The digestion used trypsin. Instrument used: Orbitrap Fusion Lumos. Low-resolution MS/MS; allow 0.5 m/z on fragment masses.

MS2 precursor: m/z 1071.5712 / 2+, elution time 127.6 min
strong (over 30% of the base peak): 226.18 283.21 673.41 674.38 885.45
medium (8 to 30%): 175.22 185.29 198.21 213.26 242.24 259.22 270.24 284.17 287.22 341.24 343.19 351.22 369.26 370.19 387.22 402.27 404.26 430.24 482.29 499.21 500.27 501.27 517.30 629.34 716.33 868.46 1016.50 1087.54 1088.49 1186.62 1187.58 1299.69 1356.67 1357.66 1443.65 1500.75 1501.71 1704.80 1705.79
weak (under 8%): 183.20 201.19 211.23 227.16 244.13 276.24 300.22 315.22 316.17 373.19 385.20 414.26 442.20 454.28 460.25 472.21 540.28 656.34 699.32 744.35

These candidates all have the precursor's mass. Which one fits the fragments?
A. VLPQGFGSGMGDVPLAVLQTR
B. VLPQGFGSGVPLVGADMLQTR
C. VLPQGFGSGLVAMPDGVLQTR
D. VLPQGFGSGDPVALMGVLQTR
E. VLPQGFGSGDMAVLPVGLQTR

C, i.e. VLPQGFGSGLVAMPDGVLQTR. Matched b and y ions: 11 for A, 11 for B, 16 for C, 13 for D and 12 for E.

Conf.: confident, 99%
Matched peaks: 175.22 (y1), 276.24 (y2), 404.26 (y3), 517.30 (y4), 673.41 (y6), 885.45 (y8), 1016.50 (y9), 1087.54 (y10), 1186.62 (y11), 1299.69 (y12), 1356.67 (y13), 1443.65 (y14), 1500.75 (y15), 1704.80 (y17), 213.26 (b2), 699.32 (b7), 259.22 (y2-NH3), 387.22 (y3-NH3), 499.21 (y4-H2O), 500.27 (y4-NH3), 656.34 (y6-NH3), 868.46 (y8-NH3), 185.29 (a2), 674.38 (y6 isotope), 1088.49 (y10 isotope), 1187.58 (y11 isotope), 1357.66 (y13 isotope), 1501.71 (y15 isotope), 1705.79 (y17 isotope)